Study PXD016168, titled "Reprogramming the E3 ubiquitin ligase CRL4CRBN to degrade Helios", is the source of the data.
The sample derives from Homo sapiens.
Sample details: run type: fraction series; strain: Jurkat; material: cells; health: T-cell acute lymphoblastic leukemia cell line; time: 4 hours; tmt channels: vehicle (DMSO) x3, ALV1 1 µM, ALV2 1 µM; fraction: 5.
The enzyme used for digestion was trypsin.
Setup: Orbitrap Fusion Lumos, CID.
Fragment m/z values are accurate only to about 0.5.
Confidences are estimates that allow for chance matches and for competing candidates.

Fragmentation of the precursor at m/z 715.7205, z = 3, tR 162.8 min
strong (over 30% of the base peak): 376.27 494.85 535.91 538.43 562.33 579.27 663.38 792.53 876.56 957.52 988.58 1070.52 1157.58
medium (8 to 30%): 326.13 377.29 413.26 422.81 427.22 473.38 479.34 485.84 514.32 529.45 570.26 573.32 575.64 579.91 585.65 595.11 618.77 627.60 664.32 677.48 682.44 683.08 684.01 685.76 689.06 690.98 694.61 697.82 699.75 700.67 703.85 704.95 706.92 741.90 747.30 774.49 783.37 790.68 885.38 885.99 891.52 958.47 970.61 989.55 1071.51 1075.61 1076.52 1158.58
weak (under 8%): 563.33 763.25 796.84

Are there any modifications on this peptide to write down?
Yes, a TMT 6/10/11-plex tag on the N-terminus and a TMT 6/10/11-plex tag on K15.

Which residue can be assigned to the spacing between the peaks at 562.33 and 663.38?
Peak-to-peak difference 101.05; matches threonine (T), residue mass 101.05.

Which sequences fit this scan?
(tmt)-GSEEDPLLSPVETWK(tmt)
Probability correct: 99%

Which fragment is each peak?
376.27 y1, 562.33 y2, 663.38 y3, 891.52 y5, 988.58 y6, 494.85 y6^2+, 1075.61 y7, 538.43 y7^2+, 595.11 y8^2+, 747.30 b5, 957.52 b7, 479.34 b7^2+, 1070.52 b8, 535.91 b8^2+, 1157.58 b9, 579.27 b9^2+, 677.48 b11^2+, 741.90 b12^2+, 885.38 b14^2+, 570.26 b9-H2O^2+, 618.77 b10-H2O^2+, 783.37 b13-H2O^2+, 876.56 b14-H2O^2+, 792.53 y4 or b13^2+, 377.29 y1 13C, 563.33 y2 13C, 664.32 y3 13C, 958.47 b7 13C, 989.55 y6 13C, 1071.51 b8 13C, 1076.52 y7 13C, 1158.58 b9 13C

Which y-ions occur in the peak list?
y1, y2, y3, y5, y6, y7 and y8.

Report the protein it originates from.
Rho GTPase-activating protein 5 (ARHGAP5, Q13017), residues 1194 to 1208.

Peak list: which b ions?
b5, b7, b8, b9, b11, b12 and b14.